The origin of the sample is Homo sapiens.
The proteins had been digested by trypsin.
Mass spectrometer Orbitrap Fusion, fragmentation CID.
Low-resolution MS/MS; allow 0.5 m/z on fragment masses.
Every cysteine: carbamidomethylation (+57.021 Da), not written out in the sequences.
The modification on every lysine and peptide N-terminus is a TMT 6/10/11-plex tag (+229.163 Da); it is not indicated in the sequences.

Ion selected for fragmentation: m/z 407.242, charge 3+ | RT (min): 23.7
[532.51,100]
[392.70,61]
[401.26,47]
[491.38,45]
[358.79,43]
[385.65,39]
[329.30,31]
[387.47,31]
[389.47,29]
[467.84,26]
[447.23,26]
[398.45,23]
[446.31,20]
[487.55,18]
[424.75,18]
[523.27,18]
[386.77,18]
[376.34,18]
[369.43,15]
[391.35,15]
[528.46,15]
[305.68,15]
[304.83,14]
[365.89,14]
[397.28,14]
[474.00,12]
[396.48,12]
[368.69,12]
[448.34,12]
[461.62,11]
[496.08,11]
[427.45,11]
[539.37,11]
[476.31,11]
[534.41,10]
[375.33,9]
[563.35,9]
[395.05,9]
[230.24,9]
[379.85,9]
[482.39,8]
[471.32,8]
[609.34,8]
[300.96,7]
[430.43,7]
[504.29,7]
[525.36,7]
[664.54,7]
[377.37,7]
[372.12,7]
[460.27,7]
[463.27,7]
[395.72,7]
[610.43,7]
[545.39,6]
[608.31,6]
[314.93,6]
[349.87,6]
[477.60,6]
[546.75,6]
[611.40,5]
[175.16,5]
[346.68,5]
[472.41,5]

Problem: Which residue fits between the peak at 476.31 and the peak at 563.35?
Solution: Here the gap is 87.04, a match for serine (S) with its residue mass of 87.03.

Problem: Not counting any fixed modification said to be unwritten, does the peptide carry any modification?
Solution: Negative.

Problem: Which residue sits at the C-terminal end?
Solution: Arginine, written R.

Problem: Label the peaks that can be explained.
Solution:
175.16 y1
476.31 b2
563.35 b3
664.54 b4
523.27 b8^2+
545.39 b3-H2O
446.31 y8^2+ or b6^2+
401.26 precursor-H2O^3+

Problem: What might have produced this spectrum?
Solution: VFSTARPGR
Confidence: firm

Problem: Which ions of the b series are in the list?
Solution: b2, b3, b4 and b8.

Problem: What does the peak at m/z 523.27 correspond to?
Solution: The peak at m/z 523.27 is b8^2+: the first 8 residues (VFSTARPG), charge 2+.

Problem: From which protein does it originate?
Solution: Telomerase Cajal body protein 1 (WRAP53, Q9BUR4), residues 302 to 310.

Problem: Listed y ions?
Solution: y1.